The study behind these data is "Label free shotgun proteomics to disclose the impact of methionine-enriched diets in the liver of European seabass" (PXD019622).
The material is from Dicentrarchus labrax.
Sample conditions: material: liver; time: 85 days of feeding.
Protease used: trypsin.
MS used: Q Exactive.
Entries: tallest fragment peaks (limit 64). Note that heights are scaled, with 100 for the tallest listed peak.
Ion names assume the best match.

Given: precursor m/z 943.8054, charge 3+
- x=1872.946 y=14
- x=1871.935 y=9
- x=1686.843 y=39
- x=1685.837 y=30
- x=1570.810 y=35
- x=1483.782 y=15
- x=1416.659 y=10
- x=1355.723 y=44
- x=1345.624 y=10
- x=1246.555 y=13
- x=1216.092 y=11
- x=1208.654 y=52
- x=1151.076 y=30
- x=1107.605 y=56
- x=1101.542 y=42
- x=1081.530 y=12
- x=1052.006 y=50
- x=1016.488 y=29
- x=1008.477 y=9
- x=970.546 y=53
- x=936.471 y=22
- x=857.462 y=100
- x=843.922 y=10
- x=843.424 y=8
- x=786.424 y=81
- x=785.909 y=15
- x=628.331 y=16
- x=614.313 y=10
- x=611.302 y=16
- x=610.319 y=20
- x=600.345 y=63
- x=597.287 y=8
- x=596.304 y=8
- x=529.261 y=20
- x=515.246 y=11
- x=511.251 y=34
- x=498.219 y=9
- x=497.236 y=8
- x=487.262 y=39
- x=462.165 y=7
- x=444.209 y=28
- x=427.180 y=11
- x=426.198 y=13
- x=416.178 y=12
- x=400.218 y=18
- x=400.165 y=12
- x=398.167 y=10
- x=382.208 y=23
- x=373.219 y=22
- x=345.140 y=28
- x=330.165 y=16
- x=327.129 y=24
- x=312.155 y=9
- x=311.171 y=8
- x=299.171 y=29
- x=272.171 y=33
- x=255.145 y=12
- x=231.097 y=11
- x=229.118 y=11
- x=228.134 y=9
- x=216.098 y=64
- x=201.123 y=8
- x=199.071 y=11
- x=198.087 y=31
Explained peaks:
  272.171 y2+
  373.219 y3+
  487.262 y4+
  600.345 y5+
  786.424 y6+
  857.462 y7+
  970.546 y8+
  1107.605 y9+
  1208.654 y10+
  1355.723 y11+
  1483.782 y12+
  1570.810 y13+
  785.909 y13++
  1685.837 y14+
  843.424 y14++
  1871.935 y16+
  936.471 y16++
  1016.488 y17++
  1052.006 y18++
  1101.542 y19++
  1151.076 y20++
  299.171 b3+
  400.218 b4+
  529.261 b5+
  628.331 b6+
  255.145 y2-NH3+
  382.208 b4-H2O+
  511.251 b5-H2O+
  610.319 b6-H2O+
  611.302 b6-NH3+
  198.087 internal-NT-H2O
  201.123 internal-EV-CO
  216.098 internal-NT
  228.134 internal-IN
  229.118 internal-EV
  231.097 internal-TE
  312.155 internal-TEV-H2O
  327.129 internal-NTE-H2O
  330.165 internal-TEV
  345.140 internal-NTE
  444.209 internal-NTEV
  462.165 internal-C(+57.02)SVD
  843.922 y14++ isotope
  1686.843 y14+ isotope
  1872.946 y16+ isotope
Plausible peptides:
#1 AINTEVVAC(+57.02)SVDSQFTHLAWINTPR - firm
Modifications: carbamidomethylation on C9; Formula: C124H193N35O39S; Matched intensity: 87%; Backbone bonds with an ion: 20 of 24; Protein's organism: Dicentrarchus labrax; Order not shown by the fragments: A1-N3, S10-V11, P24-R25